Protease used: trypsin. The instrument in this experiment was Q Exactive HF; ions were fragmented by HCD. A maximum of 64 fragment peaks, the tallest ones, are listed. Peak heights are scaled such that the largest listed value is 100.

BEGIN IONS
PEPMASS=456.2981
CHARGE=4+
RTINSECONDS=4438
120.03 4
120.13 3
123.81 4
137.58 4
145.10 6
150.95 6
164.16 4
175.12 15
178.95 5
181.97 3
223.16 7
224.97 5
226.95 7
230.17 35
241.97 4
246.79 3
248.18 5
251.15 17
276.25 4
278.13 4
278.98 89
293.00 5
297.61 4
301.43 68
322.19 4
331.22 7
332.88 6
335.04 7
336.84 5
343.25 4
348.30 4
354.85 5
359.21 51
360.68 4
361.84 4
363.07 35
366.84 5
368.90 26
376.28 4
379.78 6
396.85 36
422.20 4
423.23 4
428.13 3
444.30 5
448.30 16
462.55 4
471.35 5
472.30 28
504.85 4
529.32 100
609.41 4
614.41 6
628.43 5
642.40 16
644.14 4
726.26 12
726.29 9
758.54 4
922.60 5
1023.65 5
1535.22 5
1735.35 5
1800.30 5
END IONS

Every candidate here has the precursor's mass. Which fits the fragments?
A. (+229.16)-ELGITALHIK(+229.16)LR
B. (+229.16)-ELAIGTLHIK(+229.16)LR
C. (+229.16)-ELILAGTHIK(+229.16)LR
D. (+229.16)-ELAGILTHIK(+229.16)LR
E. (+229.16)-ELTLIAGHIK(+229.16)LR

A, which is (+229.16)-ELGITALHIK(+229.16)LR.

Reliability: secure, 99%
Fragment annotation: 175.12 y1, 230.17 tag ion, 322.19 int. ALH, 331.22 a1, 359.21 b1, 379.78 y4^2, 423.23 int. TALH, 444.30 a2, 448.30 y5^2, 472.30 b2, 504.85 y6^2, 529.32 b3, 614.41 a4, 628.43 y3-NH3, 642.40 b4, 758.54 y4